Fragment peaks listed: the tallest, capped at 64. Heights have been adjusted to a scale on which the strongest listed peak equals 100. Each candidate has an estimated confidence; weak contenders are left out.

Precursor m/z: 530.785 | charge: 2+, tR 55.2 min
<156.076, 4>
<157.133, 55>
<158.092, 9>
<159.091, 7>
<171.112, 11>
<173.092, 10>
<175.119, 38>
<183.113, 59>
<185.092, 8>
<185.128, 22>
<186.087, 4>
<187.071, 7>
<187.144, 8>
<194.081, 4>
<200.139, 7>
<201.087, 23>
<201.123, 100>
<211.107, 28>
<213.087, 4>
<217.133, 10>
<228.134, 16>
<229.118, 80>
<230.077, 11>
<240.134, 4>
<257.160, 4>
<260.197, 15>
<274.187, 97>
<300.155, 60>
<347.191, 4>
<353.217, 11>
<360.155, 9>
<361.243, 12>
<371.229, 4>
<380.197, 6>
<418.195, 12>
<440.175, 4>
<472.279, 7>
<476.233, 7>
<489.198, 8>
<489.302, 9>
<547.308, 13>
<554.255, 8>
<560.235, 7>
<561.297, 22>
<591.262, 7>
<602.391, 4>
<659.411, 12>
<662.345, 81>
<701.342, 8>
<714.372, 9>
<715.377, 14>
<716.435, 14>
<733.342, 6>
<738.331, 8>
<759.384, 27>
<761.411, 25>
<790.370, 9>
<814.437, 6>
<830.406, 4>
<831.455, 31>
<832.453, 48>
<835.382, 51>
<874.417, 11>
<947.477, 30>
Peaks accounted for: 201.12 -> a2; 274.19 -> y2; 662.35 -> y6; 229.12 -> b2; 300.16 -> b3; 832.45 -> y8; 175.12 -> y1; 947.48 -> y9; 211.11 -> b2-H2O; 761.41 -> y7; 561.30 -> y5; 171.11 -> int AV; 173.09 -> int TA; 158.09 -> y1-NH3; 187.07 -> int DA; 814.44 -> y8-H2O; 257.16 -> y2-NH3
Call: IDAVTTADVR - secure
Mods: none | Formula: C44H77N13O17 | Monoisotopic mass: 1059.5560 Da | Matched intensity: 52% | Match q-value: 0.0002 | Protein: Peptidase, M16 family (SPO3070, Q5LNY3) | Position in protein: 376-385 | Organism: Ruegeria pomeroyi | Precursor neutral mass: 1059.555 Da | Order not shown by the fragments: T6-D8

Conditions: Species in the dataset: Alteromonas macleodii and Ruegeria pomeroyi DSS-3. Sample details: strain: DSS-3; material: cells; medium: acetate. Enzyme: trypsin. Which instrument? Orbitrap Fusion.